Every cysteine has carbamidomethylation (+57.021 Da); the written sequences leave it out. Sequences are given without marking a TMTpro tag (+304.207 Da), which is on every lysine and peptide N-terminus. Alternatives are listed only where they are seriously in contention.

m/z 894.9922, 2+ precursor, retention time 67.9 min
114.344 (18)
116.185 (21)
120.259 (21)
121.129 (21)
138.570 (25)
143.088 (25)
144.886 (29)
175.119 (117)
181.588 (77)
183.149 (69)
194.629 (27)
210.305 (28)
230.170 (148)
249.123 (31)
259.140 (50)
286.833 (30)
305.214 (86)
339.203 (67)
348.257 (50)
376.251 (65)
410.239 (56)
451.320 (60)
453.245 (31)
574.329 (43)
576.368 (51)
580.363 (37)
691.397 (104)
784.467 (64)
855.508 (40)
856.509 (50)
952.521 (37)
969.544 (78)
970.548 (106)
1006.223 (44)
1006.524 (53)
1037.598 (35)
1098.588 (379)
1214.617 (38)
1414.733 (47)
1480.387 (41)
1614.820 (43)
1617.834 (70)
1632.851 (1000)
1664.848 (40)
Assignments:
- 175.12: y1 +R
- 574.33: y6
- 784.47: y8 +PI
- 855.51: y9 +A
- 969.54: y10 +N
- 1098.59: y11 +E
- 376.25: b1 +A
- 576.37: b3 +SI
- 691.40: b4 +D
- 1414.73: b12
- 259.14: y2-NH3
- 952.52: y10-NH3
- 348.26: a1
- 339.20: internal APIG
- 410.24: internal PIGAA
- 305.21: cleaved tag
Proposed peptide: ASIDENAPIGAAVTR - 0.99
Formula: C70[13C]7H130N20[15N]2O26
Precursor error: -0.2 ppm
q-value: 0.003
Species: Mus musculus
Residues whose order the peaks leave open: S2-I3, P8-I9, G10-A12, V13-T14

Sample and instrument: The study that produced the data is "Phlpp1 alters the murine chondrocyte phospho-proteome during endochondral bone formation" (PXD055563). Source species: Mus musculus. The sample: material: chondrocytes; extract: total protein (unenriched); fraction: 07. Digestion enzyme: trypsin. Recorded on Orbitrap Fusion Lumos.